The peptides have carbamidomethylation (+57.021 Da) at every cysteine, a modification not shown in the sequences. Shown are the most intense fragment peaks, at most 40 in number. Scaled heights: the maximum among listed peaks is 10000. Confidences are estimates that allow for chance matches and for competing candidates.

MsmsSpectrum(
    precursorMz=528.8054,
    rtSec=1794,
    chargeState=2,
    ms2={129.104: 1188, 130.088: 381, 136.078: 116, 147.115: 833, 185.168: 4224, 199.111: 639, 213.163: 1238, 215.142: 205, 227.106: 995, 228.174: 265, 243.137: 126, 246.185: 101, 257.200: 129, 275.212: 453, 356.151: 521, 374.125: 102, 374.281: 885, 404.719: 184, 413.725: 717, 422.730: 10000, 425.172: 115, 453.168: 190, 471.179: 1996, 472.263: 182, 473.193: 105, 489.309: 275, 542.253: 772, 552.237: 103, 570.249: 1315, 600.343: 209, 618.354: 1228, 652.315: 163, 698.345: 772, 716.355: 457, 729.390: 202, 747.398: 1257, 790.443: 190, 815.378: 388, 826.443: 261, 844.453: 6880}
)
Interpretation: LVPEEDVKK [very strong, 99%]
Calculated monoisotopic mass: 1055.5863 Da
Matched intensity: 92%
Observed mass: 1055.596 Da
Peak annotations: 147.115 y1, 275.212 y2, 374.281 y3, 489.309 y4, 618.354 y5, 747.398 y6, 844.453 y7, 422.730 y7^2+, 472.263 y8^2+, 213.163 b2, 129.104 y1-18, 130.088 y1-17, 257.200 y2-18, 600.343 y5-18, 729.390 y6-18, 826.443 y7-18, 413.725 y7-18^2+, 185.168 a2, 199.111 int(PE-28), 227.106 int(PE), 228.174 int(VK), 356.151 int(PEE), 374.125 int(EED), 471.179 int(PEED), 473.193 int(EEDV), 570.249 int(PEEDV), 698.345 int(PEEDVK)

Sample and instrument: The biological material was derived from Homo sapiens. Fragmented using HCD.